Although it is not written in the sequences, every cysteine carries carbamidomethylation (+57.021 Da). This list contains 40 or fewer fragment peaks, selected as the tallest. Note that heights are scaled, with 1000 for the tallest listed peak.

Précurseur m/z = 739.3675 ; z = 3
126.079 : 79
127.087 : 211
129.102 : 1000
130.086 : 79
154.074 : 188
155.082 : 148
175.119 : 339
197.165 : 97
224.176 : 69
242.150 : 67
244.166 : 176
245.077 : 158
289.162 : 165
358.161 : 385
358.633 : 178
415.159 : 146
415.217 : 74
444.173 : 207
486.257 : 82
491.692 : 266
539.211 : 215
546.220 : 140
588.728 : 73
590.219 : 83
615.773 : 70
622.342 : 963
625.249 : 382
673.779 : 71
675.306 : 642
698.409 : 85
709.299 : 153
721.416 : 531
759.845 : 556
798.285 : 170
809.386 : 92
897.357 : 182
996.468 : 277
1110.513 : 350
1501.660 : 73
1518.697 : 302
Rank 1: KLEDIVPSSHNCDVPHVNR [confident]
Modified residues: only the fixed ones; Formula: C93H150N30O31S; Theoretical neutral mass: 2215.0804 Da; Precursor error: +0.1 ppm; Matched intensity: 47%; Cleavages seen: 9 of 18; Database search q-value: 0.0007
Matched peaks: 175.119 is y1; 289.162 is y2; 622.342 is y5; 721.416 is y6; 996.468 is y8; 1110.513 is y9; 1518.697 is y13; 759.845 is y13++; 809.386 is y14++; 486.257 is b4; 698.409 is b6; 615.773 is y10-NH3++; 1501.660 is y13-NH3; 224.176 is b2-H2O; 245.077 is ED internal; 358.161 is LED internal

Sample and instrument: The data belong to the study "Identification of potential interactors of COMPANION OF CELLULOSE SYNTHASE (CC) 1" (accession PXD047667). Source species: Arabidopsis thaliana. The sample: material: seedlings; time: 10 days growth; medium: liquid half-strength Murashige and Skoog with 1% sucrose; extract: microsomal fraction, anti-GFP immunoprecipitation. The digest was prepared with trypsin. MS instrument: Q Exactive HF | fragmentation: HCD.